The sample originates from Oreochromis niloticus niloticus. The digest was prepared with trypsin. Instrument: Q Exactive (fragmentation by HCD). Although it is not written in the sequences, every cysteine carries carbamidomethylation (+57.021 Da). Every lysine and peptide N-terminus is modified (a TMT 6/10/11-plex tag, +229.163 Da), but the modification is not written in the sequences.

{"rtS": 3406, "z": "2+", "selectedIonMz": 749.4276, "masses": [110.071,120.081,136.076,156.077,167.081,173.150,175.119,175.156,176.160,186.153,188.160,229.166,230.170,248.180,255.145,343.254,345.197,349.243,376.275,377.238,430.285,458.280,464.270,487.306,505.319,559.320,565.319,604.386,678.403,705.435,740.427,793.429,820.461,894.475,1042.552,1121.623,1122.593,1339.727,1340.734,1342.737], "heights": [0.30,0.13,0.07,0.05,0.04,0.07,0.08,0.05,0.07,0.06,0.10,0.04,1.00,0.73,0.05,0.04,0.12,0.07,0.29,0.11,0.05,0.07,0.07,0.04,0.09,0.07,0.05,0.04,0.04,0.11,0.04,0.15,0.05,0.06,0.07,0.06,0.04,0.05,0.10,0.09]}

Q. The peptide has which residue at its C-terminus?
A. Residue: lysine (K).

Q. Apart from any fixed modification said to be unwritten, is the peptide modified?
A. Negative.

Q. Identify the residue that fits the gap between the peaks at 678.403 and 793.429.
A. Delta = 115.026; match: aspartate (D) (residue mass 115.027).

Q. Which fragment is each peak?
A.
mz,ion
230.17,tag ion
376.28,y1
793.43,b5
120.08,immonium F
705.44,y4
377.24,b1
505.32,y2
349.24,a1
464.27,b2
894.48,b6
1121.62,y8
820.46,y5
565.32,b3
604.39,y3
740.43,precursor-18^2+
1122.59,b8
678.40,b4
487.31,y2-18

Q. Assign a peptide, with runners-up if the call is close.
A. FSTLDTVEK (confidence 0.99)